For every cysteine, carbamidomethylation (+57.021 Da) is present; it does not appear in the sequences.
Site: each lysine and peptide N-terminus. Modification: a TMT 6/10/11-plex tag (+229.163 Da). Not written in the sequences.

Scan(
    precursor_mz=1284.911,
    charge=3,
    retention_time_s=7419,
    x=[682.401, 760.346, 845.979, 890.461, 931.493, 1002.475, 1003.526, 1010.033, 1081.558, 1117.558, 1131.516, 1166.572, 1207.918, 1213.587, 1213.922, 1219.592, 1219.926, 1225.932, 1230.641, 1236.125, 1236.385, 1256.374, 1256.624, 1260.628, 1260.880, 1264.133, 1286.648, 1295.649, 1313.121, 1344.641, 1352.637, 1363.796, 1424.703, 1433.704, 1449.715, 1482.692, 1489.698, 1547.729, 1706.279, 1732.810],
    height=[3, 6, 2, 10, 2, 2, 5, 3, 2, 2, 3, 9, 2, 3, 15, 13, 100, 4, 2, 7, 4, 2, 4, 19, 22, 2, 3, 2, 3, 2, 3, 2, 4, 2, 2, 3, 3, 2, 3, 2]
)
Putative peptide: DWNDEIES[Phospho]EFYS[Phospho]EENNVSVNENSKK
Confidence: 0.80
Also possible: DWNDEIES[Phospho]EFY[Phospho]SEENNVSVNENSKK, probability 0.10
These differ only in where the modification sits.
Protein's organism: Plasmodium falciparum
Ions assigned, taking the likeliest candidate:
y8++	682.40
b4	760.35
y11++	845.98
b6	1002.48
b7	1131.52
y16++	1213.59
y8	1363.80

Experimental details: Organism(s): Plasmodium falciparum 3D7. Sample conditions: strain: 3D7 DiCre PP7-HA:loxP; material: schizonts (saponin-lysed parasite pellet); medium: RPMI 1640 with Albumax II in human erythrocytes; extract: SMOAC phosphopeptide enrichment, basic reversed-phase fractionation; tmt channels: vehicle (DMSO) vs rapamycin-induced PP7 disruption, 5 each; fraction: fraction 4. Proteolytic enzyme: trypsin. Spectra were recorded on Orbitrap Eclipse using CID fragmentation.